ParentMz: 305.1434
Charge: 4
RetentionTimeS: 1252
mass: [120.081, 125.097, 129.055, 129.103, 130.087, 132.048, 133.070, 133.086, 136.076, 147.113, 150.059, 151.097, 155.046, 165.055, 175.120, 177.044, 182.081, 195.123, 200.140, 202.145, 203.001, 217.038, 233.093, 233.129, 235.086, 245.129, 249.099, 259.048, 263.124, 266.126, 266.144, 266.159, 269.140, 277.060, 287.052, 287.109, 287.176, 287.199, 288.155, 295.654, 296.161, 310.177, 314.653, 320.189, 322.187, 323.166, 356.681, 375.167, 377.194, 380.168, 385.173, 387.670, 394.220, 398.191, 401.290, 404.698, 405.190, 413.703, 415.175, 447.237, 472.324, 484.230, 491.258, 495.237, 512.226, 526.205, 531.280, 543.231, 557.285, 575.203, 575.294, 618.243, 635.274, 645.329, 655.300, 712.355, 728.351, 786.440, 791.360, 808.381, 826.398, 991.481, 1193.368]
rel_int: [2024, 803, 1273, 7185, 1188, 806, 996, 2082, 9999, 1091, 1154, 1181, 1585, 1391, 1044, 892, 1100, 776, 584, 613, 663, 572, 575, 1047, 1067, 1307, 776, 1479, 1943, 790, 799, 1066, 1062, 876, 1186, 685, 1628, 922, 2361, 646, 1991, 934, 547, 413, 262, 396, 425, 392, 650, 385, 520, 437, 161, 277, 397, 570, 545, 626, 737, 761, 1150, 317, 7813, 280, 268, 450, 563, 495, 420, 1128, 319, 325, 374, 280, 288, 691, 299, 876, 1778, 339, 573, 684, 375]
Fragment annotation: {"136.076": "immonium Y", "182.081": "y1", "310.177": "y2", "447.237": "y3", "415.175": "internal-YNH", "712.355": "y5", "413.703": "y6++", "826.398": "y6", "531.280": "internal-HQHK", "405.190": "y6-NH3++", "543.231": "internal-YNHQ", "356.681": "y5++", "557.285": "y4-H2O", "375.167": "internal-PYN", "380.168": "internal-NHQ", "575.294": "y4", "495.237": "y7++", "512.226": "internal-PYNH", "394.220": "internal-QHK"}
Candidate sequences: {"MPYNHQHKY": 0.99}
Modifications: none
Theoretical neutral mass: 1216.5448 Da
Precursor error: -0.2 ppm
Matched intensity: 22%
Source protein: Acyl-CoA (8-3)-desaturase (FADS1, O60427)
Position in protein: 257-265
Protein's organism: Homo sapiens
Observed mass: 1216.544 Da
Residues the ladder does not order: M1-P2

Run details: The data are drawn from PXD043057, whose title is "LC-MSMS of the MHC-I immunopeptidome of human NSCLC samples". Sample species: Homo sapiens. Recorded for this sample: material: lung tumor tissue; clinical group: non-small cell lung carcinoma; extract: MHC class I immunoprecipitation (W6/32), eluted peptides. Undigested sample; no protease applied. MS instrument: orbitrap.